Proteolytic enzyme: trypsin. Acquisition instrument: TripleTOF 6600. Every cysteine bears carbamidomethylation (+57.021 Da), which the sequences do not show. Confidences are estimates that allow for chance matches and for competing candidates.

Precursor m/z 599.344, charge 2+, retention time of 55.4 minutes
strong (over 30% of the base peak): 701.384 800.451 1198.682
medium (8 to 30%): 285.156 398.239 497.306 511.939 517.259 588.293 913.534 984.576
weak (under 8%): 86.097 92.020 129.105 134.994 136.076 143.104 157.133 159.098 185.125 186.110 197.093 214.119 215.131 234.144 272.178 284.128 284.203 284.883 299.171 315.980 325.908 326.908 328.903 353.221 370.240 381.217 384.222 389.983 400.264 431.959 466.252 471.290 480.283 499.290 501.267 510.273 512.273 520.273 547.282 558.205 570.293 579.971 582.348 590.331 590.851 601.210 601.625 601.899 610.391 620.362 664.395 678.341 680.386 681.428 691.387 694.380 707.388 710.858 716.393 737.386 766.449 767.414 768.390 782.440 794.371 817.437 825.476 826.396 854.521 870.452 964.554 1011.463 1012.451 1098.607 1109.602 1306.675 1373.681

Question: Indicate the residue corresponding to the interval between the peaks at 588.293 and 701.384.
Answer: The gap comes to 113.091. The residue that fits is leucine or isoleucine (L/I), residue mass 113.084.

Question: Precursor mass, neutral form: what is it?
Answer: Neutral mass: 1196.673 Da; formula: (m/z − 1.00728) × 2.

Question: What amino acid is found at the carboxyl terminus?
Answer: It is lysine (K).

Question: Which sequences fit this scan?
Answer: {"VNAIVIAPADSK": "fairly confident", "VNALVIAPADSK": "doubtful"}
The sequence fits with Ile and with Leu.

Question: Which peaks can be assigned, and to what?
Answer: immonium L/I = 86.097, b2-NH3 = 197.093, b2 = 214.119, y2 = 234.144, b3 = 285.156, NAI internal = 299.171, b4-NH3 = 381.217, b4 = 398.239, b5-NH3 = 480.283, b5 = 497.306, y5 = 517.259, y6-H2O = 570.293, y6 = 588.293, parent-H2O(2+) = 590.331, b6 = 610.391, b7-NH3 = 664.395, b7 = 681.428, y7 = 701.384, y8-H2O = 782.440, y8 = 800.451, y9 = 913.534, b10 = 964.554, y10 = 984.576, y11 = 1098.607

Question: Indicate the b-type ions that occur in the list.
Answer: b2, b3, b4, b5, b6, b7 and b10.

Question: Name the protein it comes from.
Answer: Sugar ABC transporter substrate-binding protein (IFU03_09110, A0AAE2PX56), residues 96 to 107 (other genes whose proteins hold it: 14).